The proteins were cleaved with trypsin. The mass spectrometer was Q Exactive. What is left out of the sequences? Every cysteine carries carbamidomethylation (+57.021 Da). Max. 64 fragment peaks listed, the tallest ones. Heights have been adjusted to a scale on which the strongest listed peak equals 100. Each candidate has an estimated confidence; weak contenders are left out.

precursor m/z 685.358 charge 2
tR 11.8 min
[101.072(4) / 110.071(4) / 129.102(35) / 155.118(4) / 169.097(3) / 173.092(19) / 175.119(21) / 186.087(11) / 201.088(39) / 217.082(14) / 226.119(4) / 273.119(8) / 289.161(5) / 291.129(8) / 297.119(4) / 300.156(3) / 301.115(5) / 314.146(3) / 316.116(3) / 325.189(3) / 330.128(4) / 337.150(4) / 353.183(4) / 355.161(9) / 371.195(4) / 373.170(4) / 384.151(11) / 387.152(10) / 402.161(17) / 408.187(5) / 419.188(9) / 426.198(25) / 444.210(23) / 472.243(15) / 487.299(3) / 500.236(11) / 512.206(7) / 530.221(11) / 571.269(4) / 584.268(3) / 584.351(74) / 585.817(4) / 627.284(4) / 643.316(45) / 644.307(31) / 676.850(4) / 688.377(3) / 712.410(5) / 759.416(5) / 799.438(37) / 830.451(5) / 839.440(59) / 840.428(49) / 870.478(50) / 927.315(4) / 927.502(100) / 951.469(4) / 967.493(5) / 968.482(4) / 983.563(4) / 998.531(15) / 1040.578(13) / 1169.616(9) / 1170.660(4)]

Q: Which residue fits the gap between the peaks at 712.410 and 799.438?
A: Measured gap 87.028 versus residue mass 87.032: a match to serine (S).

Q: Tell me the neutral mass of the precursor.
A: 1368.701 Da [(m/z − 1.00728) × 2].

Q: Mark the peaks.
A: imm. Q = 101.072, a2 = 173.092, y1 = 175.119, b2 = 201.088, internal-EGL = 300.156, internal-EEG = 316.116, b3 = 330.128, internal-EGLA = 371.195, b4 = 387.152, a5 = 472.243, y4 = 487.299, b5 = 500.236, b6 = 571.269, y5 = 584.351, parent-NH3++ = 676.850, y6 = 712.410, y7 = 799.438, y8 = 870.478, y9 = 983.563, y10 = 1040.578, y11 = 1169.616

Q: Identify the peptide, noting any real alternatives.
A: AEEGLASQPPSKR (0.99)
Probably mixed in: TDGQQPVPQENR, 2+, precursor 684.83. Ions: b2 = 217.082, y2 = 289.161, b4 = 402.161, b5 = 530.221, y5 = 643.316, y7 = 839.440, y8 = 967.493